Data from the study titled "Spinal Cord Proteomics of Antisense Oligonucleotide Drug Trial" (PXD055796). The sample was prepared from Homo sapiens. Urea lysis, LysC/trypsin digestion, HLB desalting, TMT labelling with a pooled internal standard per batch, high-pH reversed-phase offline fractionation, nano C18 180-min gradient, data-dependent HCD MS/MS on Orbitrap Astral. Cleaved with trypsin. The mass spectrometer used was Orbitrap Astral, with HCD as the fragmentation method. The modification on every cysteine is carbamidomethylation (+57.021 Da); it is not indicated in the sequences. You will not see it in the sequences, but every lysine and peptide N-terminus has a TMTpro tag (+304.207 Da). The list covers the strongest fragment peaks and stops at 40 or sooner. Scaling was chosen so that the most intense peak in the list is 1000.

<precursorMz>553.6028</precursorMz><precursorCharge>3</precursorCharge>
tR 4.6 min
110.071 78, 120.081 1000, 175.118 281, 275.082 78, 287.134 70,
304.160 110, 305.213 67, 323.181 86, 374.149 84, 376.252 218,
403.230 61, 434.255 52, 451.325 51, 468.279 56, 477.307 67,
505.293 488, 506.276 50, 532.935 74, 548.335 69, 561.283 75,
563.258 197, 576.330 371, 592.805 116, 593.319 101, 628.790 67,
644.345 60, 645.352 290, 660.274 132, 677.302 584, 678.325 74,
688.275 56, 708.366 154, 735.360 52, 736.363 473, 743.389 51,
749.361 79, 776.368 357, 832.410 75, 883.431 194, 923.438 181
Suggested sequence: AEACFVNCVER
Confidence: 99%
Also possible: nothing close
PTMs: only the fixed ones; Formula: C63[13C]7H112N18[15N]2O22S2; Monoisotopic mass: 1657.7877 Da; Precursor error: -0.7 ppm; Cleavages seen: 10 of 10; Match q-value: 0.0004; Precursor neutral mass: 1657.787 Da
Peaks accounted for: y1 175.118, y2 304.160, y3 403.230, y4 563.258, y5 677.302, y6 776.368, y7 923.438, b1 376.252, b2 505.293, b3 576.330, b4 736.363, b5 883.431, y2-NH3 287.134, y5-NH3 660.274, a3 548.335, a4 708.366, int(NC) 275.082, int(VNC) 374.149, immonium F 120.081, whole tag 305.213